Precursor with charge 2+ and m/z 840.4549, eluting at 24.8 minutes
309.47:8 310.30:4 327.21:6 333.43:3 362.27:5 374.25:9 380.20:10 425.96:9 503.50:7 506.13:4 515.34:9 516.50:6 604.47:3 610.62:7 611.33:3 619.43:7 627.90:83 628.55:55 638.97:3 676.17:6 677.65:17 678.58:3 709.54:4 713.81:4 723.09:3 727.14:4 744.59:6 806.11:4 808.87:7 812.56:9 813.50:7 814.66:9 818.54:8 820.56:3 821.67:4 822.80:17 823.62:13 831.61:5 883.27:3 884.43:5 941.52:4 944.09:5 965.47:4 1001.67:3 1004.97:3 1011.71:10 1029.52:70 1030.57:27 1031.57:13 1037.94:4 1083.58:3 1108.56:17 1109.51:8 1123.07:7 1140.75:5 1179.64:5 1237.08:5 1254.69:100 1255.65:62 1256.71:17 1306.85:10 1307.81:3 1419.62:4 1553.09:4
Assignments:
327.21	b3
374.25	y4
425.96	b4
506.13	b5-NH3
515.34	y10²⁺
627.90	y12²⁺
677.65	y13²⁺
744.59	y7
1011.71	y10-H2O
1029.52	y10
1030.57	y10 13C
1140.75	y11-NH3
1254.69	y12
1255.65	y12 13C
1306.85	b12
1307.81	b12 13C
Interpretation: (-17.03)-QNTVPQPTSKLEGVAK
Probability correct: 90%
Not ruled out: none
Elemental formula: C73H122N20O25
Calculated mass: 1678.8890 Da
Error: +3.7 ppm
Share of listed intensity explained: 55%
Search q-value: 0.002
From protein: Transketolase (Tb08.11J15.550, Q57YL8)
Order not shown by the fragments: Q1-T3, P5-Q6, P7-S9, K10-E12, G13-K16

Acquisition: The sample comes from Trypanosoma brucei. Sample details: material: cell lysate; treatment: affinity pull-down with TbUMSBP2 bait; extract: high-salt eluate, SDS-PAGE gel band, tryptic digest. Digest: trypsin. Instrument: LTQ Orbitrap, CID. Fragment tolerance: 0.5 m/z.